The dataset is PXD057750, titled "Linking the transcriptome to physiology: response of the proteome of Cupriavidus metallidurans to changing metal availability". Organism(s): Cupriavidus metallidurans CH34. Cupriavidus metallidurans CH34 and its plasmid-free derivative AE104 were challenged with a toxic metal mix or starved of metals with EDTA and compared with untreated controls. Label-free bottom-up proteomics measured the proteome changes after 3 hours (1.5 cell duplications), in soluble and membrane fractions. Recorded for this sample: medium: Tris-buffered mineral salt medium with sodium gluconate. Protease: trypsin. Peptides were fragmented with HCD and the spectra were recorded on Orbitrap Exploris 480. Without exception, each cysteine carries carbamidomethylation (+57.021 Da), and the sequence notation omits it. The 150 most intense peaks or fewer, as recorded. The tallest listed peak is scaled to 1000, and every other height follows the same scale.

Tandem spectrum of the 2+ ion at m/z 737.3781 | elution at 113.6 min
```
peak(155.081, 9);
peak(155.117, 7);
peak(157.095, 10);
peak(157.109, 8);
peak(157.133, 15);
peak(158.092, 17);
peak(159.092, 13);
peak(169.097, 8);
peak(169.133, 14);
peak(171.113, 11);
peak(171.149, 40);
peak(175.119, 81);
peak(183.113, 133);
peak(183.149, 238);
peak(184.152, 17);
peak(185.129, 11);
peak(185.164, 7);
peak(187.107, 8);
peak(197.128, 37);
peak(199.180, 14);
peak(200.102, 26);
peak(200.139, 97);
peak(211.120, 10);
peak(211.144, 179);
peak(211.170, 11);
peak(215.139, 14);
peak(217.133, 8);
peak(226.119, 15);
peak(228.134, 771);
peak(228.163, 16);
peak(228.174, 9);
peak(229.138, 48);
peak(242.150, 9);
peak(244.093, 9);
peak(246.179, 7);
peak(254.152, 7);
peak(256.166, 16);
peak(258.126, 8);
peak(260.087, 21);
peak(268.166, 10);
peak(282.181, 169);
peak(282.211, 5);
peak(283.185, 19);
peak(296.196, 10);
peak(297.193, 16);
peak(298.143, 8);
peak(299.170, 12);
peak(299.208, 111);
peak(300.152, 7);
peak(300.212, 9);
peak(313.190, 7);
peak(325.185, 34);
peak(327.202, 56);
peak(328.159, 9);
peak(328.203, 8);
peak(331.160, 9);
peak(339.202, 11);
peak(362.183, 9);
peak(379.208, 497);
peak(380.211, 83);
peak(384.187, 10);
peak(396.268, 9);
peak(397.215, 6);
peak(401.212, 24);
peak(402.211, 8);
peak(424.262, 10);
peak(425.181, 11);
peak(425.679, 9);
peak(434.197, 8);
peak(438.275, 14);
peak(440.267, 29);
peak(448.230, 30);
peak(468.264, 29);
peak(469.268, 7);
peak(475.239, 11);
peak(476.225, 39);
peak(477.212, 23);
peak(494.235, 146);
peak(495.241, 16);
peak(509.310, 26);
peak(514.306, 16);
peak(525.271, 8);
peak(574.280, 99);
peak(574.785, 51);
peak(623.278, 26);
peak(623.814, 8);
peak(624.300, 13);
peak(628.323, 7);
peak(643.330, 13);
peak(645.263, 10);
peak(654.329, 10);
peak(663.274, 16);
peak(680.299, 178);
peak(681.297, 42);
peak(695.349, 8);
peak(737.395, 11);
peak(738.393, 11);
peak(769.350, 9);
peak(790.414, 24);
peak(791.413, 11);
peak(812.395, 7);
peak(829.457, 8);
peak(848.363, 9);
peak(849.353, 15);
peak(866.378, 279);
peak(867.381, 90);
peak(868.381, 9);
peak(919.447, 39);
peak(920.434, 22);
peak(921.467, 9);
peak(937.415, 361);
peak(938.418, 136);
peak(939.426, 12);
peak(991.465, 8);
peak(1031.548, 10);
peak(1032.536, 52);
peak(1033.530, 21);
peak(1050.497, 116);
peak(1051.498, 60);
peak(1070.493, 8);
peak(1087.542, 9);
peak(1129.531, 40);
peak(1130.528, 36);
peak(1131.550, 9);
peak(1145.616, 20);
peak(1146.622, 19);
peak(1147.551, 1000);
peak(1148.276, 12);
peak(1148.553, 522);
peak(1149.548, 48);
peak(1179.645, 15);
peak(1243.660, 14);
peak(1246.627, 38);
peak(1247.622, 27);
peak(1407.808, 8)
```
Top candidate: AGVVPLAWGEN(deam)GFR [confident]
PTMs: deamidation on N11
Theoretical neutral mass: 1472.7412 Da
Precursor mass error: +0.3 ppm
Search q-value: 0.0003
Organism: Cupriavidus metallidurans
Annotation:
y1 175.119
y3 379.208
y4 494.235
y5 623.278
y6 680.299
y7 866.378
y8 937.415
y9 1050.497
y10 1147.551
y10²⁺ 574.280
y11 1246.627
y11²⁺ 623.814
b3 228.134
b4 327.202
y1-H2O 157.109
y1-NH3 158.092
y3-NH3 362.183
y4-H2O 476.225
y4-NH3 477.212
y6-NH3 663.274
y7-H2O 848.363
y7-NH3 849.353
y7-NH3²⁺ 425.181
y10-H2O 1129.531
a3 200.139
a4 299.208
int GV 157.095
int LA-CO 157.133
int VP-CO 169.133
int PL-CO 183.149
int LA 185.129
int VP 197.128
int PL 211.144
int GVV 256.166
int AW 258.126
int PLA 282.181
int VVP 296.196
imm W 159.092
int PL-CO isotope 184.152
b3 isotope 229.138
int PLA isotope 283.185
a4 isotope 300.212
b4 isotope 328.203
y3 isotope 380.211
y7-NH3²⁺ isotope 425.679
y4 isotope 495.241
y10²⁺ isotope 574.785
y6 isotope 681.297
y7 isotope 867.381
y7 2nd isotope 868.381
y8 isotope 938.418
y8 2nd isotope 939.426
y9 isotope 1051.498
y10-H2O isotope 1130.528
y10 isotope 1148.553
y10 2nd isotope 1149.548
y11 isotope 1247.622